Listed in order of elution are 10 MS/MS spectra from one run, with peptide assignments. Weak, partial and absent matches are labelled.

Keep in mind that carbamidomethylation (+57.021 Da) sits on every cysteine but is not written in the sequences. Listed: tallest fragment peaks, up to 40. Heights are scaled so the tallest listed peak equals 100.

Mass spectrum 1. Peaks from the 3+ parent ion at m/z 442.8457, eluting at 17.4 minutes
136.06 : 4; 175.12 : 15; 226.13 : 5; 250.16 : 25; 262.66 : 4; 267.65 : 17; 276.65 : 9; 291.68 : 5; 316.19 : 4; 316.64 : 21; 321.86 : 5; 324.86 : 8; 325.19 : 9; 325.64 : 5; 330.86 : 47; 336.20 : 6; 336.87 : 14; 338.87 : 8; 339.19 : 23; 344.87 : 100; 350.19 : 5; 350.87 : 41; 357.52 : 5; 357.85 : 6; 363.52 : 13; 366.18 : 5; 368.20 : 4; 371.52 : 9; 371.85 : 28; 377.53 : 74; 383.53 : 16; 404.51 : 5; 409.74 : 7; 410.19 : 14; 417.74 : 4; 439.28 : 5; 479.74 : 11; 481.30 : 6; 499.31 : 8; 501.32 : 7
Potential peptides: not identified

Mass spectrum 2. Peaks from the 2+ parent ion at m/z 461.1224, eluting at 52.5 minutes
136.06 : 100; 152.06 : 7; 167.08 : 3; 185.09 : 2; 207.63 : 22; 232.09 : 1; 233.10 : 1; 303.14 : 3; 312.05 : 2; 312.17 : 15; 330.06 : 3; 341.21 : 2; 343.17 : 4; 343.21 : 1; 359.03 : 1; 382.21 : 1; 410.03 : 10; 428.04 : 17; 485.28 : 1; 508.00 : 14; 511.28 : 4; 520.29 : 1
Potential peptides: no confident match

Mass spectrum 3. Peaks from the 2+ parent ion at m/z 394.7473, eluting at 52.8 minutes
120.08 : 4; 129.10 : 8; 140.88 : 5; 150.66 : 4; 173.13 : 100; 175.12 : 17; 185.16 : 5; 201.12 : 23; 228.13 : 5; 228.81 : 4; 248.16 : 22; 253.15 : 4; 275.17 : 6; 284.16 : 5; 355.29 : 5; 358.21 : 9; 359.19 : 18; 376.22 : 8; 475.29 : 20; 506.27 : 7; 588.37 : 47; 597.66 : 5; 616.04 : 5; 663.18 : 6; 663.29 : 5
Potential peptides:
- SLLVQTK [very likely, 85%]
Mods: none; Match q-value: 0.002
What each peak is: y1-H2O 129.10, a2 173.13, b2 201.12, internal VQ 228.13, y2 248.16, y3-H2O 358.21, y3-NH3 359.19, y3 376.22, y4 475.29, y5 588.37

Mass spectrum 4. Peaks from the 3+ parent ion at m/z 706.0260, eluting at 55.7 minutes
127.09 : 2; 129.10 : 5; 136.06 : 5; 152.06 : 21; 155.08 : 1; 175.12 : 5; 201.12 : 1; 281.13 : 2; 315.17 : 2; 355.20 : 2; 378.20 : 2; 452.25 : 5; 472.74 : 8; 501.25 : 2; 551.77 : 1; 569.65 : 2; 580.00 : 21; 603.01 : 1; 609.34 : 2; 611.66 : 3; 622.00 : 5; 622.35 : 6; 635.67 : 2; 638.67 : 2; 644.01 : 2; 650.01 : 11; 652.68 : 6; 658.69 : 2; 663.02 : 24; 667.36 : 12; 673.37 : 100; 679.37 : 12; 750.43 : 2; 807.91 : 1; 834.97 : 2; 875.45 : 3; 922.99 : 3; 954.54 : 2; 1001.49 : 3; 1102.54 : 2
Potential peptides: none found

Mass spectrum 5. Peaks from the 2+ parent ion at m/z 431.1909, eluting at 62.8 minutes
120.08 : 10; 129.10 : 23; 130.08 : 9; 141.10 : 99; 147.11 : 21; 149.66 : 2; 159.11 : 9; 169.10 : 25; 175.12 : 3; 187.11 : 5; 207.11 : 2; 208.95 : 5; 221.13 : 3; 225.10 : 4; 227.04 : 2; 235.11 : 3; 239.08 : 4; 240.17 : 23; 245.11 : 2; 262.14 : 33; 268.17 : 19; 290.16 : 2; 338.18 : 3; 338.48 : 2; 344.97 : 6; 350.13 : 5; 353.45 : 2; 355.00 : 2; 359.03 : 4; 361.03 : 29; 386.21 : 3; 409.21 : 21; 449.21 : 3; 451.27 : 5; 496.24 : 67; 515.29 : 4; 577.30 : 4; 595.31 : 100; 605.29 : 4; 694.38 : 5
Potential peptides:
- S[Phospho]VVSFDK [near certain, 99%]
Mods: phosphorylation on S1; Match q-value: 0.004
What each peak is: immonium F 120.08, y1-H2O 129.10, y1-NH3 130.08, y1 147.11, internal VS-CO 159.11, b2-H3PO4 169.10, internal VS 187.11, internal SF-CO 207.11, internal SF 235.11, a2 239.08, y2-NH3 245.11, y2 262.14, b3-H3PO4 268.17, internal SFD 350.13, y3 409.21, internal VSFD 449.21, y4 496.24, y5-H2O 577.30, y5 595.31, y6 694.38

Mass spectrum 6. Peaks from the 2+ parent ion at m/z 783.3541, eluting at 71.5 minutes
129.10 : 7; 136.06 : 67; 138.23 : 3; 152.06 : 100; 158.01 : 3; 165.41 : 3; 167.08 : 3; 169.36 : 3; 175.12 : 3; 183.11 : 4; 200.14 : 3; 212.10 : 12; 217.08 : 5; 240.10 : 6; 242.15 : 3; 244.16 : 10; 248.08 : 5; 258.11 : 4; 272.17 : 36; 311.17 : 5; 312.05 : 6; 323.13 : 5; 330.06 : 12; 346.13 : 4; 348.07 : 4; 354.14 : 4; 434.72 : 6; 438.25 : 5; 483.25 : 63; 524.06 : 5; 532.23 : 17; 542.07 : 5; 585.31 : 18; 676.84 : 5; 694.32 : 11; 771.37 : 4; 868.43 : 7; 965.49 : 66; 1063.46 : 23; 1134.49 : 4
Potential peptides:
- LSSSGAPPADFPS[Phospho]PR [near certain, 99%]
Mods: phosphorylation on S13; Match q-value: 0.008
What each peak is: y1 175.12, b2-H2O 183.11, y2 272.17, y8-H3PO4²⁺ 434.72, y9-H3PO4²⁺ 483.25, y9²⁺ 532.23, y5-H3PO4 585.31, y7-H3PO4 771.37, y8-H3PO4 868.43, y9-H3PO4 965.49, y9 1063.46, y10 1134.49

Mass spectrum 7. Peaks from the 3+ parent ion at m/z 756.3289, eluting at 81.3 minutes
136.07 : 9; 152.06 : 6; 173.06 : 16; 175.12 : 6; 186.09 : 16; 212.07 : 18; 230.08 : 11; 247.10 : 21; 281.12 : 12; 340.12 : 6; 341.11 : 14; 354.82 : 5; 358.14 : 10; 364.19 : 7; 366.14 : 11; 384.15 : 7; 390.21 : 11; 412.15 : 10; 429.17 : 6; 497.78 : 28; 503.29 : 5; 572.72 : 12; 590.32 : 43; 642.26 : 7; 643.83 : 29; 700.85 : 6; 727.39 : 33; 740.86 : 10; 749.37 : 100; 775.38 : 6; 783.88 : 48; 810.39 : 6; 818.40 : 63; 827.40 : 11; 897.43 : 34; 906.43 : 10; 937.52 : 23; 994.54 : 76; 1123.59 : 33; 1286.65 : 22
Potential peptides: none found

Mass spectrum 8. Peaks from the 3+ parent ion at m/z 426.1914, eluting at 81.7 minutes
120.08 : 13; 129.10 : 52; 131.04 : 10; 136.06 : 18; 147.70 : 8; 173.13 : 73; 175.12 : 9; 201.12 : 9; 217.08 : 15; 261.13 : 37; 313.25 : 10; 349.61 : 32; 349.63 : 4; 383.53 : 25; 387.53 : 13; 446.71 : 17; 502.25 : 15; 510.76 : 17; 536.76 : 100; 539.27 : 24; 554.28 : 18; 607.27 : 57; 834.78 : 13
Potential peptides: no reliable match

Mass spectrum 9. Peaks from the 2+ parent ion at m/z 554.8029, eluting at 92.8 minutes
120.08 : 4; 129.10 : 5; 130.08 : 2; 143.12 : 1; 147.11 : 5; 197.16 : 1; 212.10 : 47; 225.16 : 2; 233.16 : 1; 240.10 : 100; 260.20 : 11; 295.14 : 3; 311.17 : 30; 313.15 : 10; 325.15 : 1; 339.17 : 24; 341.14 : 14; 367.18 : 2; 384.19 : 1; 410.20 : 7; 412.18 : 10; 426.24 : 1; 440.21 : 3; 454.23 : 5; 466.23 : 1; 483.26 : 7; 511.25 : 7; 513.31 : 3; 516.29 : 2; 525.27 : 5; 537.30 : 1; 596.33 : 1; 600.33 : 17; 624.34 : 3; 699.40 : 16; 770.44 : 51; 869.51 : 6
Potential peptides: no confident match

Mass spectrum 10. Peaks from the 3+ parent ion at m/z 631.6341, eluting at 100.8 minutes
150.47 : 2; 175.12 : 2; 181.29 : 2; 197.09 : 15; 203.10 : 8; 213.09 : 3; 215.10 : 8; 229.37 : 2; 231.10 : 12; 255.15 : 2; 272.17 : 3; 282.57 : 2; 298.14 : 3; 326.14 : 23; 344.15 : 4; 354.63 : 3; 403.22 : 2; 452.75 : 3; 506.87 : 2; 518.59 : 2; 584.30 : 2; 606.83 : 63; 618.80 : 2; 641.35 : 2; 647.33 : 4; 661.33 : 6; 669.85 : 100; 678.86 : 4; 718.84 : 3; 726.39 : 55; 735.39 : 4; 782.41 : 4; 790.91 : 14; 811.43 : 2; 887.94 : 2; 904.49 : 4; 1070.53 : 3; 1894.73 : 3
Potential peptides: no reliable match

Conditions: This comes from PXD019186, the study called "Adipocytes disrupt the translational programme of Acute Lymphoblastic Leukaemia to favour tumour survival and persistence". Sampled organism(s): Homo sapiens. Nalm-6 cells isolated from co-culture, lysed in urea buffer, reduced, alkylated and trypsin digested; desalted on Oasis HLB, phosphopeptides enriched with TiO2; nanoLC (EASY-Spray C18) Q Exactive Plus, data-dependent top-15 HCD. Conditions of this sample: strain: Nalm-6; material: leukaemia cells isolated from co-culture; health: acute lymphoblastic leukaemia; medium: RPMI 1640 with 10% FBS; extract: phosphopeptides (TiO2 enrichment). Digestion protease: trypsin.